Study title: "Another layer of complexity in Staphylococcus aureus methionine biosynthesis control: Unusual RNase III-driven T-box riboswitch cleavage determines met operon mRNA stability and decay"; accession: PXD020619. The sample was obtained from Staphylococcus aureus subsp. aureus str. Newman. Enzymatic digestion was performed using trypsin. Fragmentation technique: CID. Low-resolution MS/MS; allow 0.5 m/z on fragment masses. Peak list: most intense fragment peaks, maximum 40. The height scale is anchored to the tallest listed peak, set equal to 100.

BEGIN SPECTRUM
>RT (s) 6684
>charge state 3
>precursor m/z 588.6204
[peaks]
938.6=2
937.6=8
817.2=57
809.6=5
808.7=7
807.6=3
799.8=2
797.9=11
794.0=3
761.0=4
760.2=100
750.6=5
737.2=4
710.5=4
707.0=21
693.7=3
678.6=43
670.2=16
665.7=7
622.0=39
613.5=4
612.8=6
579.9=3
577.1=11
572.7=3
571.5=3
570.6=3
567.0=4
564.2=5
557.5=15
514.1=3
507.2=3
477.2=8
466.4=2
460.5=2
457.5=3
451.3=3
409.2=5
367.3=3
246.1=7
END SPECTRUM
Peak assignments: [(246.1, "b2"), (409.2, "b3"), (451.3, "y3"), (457.5, "y6²⁺"), (514.1, "y7²⁺"), (557.5, "y8²⁺"), (564.2, "y4"), (622.0, "y9²⁺"), (678.6, "y10²⁺"), (750.6, "y5"), (760.2, "y11²⁺"), (817.2, "y12²⁺")]
Peptide call: MNYLESLYWIHER(+10)
Probability: 0.99
Mods: a heavy SILAC label on R13
Calculated mass: 1762.8376 Da
Error: +1.0 ppm
Intensity explained: 65%
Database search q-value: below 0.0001
From protein: Dihydrofolate synthase/folylpolyglutamate synthase (folC, A0A0H3KD82)
Taxon: Staphylococcus aureus
Stretches of unproven order: H11-R13